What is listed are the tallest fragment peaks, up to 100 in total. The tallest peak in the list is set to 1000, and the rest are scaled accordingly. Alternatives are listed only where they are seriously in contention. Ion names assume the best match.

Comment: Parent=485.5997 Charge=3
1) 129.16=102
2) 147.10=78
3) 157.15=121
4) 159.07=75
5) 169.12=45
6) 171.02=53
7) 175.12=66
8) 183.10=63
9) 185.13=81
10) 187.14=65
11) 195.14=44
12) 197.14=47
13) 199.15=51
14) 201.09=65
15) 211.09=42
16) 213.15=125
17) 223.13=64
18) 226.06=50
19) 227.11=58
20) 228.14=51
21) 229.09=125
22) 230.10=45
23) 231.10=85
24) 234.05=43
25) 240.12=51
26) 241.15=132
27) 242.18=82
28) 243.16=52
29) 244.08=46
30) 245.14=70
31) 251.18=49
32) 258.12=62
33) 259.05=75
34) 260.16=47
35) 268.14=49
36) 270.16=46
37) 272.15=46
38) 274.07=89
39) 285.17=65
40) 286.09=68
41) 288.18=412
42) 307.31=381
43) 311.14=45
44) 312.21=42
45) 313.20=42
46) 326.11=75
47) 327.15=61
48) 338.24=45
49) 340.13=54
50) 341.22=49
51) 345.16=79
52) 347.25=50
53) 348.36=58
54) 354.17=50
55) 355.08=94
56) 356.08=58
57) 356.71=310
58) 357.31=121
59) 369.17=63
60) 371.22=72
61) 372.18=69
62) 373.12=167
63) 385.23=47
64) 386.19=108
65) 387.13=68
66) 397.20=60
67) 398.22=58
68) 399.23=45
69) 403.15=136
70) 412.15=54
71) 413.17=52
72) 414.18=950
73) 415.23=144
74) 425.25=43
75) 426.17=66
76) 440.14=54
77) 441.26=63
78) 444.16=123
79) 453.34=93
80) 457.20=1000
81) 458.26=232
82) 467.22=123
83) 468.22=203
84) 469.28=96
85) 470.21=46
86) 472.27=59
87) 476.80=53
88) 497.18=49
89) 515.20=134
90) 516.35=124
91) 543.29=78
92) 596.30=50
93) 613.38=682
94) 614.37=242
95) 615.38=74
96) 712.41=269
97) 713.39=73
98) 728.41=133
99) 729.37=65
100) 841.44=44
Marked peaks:
| m/z | ion |
|---|---|
| 175.12 | y1 +R |
| 288.18 | y2 +L |
| 403.15 | y3 +D |
| 516.35 | y4 +L |
| 613.38 | y5 +P |
| 307.31 | y5++ |
| 728.41 | y6 +D |
| 841.44 | y7 +L |
| 457.20 | y8++ +A |
| 187.14 | b2 +VS |
| 373.12 | b4 +DA |
| 472.27 | b5 +V |
| 543.29 | b6 +A |
| 157.15 | y1-H2O |
| 385.23 | y3-H2O |
| 386.19 | y3-NH3 |
| 169.12 | b2-H2O |
| 274.07 | a3 |
| 355.08 | b4-H2O or b8-H2O++ |
| 729.37 | y6 isotope |
Possible sequences:
  VSDAVAALDPLDLR 0.99
Formula: C63H107N17O22
Theoretical neutral mass: 1453.7777 Da
Matched intensity: 35%
Bonds covered: 11 of 13
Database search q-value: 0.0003
Source protein: Myomesin-2 (MYOM2, P54296)
Protein positions: 471-484
Neutral mass: 1453.777 Da

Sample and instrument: This one is from Homo sapiens. Sample conditions: material: skeletal muscle biopsy; clinical group: healthy (no neuromuscular disorder); extract: whole tissue protein lysate, tryptic digest. The proteins had been digested by trypsin. MS/MS on Orbitrap Fusion Lumos, fragmentation by HCD. Fragments were measured at unit resolution, so match them within 0.5 m/z.